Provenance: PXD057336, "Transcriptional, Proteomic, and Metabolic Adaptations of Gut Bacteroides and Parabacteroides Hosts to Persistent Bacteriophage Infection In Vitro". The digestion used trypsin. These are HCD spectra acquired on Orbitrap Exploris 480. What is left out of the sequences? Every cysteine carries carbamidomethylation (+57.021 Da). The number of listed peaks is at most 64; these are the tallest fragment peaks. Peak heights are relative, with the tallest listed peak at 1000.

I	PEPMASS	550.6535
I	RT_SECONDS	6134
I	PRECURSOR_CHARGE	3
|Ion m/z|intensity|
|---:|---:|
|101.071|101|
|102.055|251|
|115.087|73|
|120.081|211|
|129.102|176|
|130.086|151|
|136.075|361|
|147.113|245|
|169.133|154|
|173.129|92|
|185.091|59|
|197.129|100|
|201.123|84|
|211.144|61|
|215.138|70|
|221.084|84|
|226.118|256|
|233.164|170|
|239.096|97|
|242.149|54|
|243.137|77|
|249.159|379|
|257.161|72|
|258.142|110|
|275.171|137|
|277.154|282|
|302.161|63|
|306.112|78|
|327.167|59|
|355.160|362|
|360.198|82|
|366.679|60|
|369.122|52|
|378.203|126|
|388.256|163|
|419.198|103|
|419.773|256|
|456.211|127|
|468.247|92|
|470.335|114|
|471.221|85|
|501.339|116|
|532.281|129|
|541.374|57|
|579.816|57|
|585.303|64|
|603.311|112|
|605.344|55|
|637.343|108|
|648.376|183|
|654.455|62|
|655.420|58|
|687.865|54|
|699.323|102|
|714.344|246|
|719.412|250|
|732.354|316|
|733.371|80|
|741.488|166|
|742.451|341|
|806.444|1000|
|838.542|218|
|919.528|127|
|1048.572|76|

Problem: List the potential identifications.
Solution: IENNIDLPSLAPLIK
P(correct): 98%
Could also be: n/a

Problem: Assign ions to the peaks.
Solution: 102.055 imm(E) | 129.102 y1-H2O | 130.086 y1-NH3 | 147.113 y1 | 215.138 a2 | 243.137 b2 | 419.773 y8++ | 470.335 y4 | 471.221 b4 | 541.374 y5 | 654.455 y6 | 699.323 b6 | 741.488 y7 | 838.542 y8
Further peaks fit a co-eluting peptide: LYTPQEISAM(ox)ILQK (3+), giving 275.171 y2 | 277.154 b2 | 378.203 b3 | 388.256 y3 | 501.339 y4 | 603.311 b5 | 648.376 y5 | 719.412 y6 | 732.354 b6 | 806.444 y7 | 919.528 y8 | 1048.572 y9